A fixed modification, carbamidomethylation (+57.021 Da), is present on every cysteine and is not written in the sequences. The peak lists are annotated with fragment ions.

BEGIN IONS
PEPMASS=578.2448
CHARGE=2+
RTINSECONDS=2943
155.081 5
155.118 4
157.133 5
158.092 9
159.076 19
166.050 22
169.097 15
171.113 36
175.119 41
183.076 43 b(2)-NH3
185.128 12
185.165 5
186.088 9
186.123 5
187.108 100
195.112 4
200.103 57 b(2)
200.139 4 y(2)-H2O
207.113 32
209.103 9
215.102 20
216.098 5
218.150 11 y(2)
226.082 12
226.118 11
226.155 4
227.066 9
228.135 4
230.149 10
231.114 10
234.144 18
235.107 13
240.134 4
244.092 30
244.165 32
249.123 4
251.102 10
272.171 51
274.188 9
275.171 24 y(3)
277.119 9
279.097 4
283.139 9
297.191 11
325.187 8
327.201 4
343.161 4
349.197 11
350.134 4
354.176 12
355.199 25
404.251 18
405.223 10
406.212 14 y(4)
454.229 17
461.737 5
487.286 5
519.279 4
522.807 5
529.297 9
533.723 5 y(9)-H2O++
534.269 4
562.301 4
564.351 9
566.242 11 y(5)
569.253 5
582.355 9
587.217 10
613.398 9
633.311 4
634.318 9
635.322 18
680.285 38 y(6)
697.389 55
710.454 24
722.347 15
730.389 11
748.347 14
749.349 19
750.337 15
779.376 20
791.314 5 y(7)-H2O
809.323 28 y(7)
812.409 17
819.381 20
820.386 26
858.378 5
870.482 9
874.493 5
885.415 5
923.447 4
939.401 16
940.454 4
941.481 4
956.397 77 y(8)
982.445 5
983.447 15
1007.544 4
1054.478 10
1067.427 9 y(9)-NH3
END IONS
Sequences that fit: {"AQFENCMGAK": "strong"}
Theoretical neutral mass: 1154.4849 Da | Backbone bonds with an ion: 7 of 9 | Organism: Ruegeria pomeroyi | Observed mass: 1154.475 Da | Order taken from the database: A1-Q2, A9-K10
Apparently also in the isolation window: VAYADNDGISK [z=2] - 171.113 = b(2) | 234.144 = y(2) | 404.251 = y(4) | 519.279 = y(5) | 748.347 = y(7) | 819.381 = y(8) | 982.445 = y(9)

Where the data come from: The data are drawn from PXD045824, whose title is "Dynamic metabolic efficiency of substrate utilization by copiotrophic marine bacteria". Species in the dataset: Alteromonas macleodii and Ruegeria pomeroyi DSS-3. Experimental condition: strain: DSS-3; material: cells; medium: acetate. The proteins had been digested by trypsin. Recorded on Orbitrap Fusion.